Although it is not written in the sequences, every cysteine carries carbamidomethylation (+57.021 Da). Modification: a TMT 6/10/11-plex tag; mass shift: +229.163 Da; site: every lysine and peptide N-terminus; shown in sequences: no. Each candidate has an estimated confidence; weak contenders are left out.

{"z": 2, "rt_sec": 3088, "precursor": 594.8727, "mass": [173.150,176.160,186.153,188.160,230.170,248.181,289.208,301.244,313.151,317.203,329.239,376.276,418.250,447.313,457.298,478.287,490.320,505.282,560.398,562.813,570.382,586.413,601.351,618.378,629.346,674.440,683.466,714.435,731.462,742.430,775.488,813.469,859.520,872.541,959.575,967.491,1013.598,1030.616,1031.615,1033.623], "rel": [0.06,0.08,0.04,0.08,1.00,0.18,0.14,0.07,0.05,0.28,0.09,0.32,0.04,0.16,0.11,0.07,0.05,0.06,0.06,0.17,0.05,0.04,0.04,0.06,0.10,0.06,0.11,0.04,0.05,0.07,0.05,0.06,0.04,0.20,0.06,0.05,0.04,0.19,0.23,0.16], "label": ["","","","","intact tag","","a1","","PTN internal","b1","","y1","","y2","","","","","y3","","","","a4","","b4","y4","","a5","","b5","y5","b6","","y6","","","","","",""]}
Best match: SPTNLAK
ID confidence: very strong
Elemental formula: C47[13C]8H95N11[15N]2O15
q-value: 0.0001
Neutral mass: 1187.731 Da

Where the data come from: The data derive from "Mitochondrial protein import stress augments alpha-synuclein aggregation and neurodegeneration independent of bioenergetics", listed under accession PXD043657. The material is from Mus musculus. The sample: material: spinal cord, Triton X-100 insoluble fraction; extract: 0.5% Triton X-100 insoluble fraction. Digestion of the proteins employed trypsin. Note that the instrument was Orbitrap Fusion Lumos.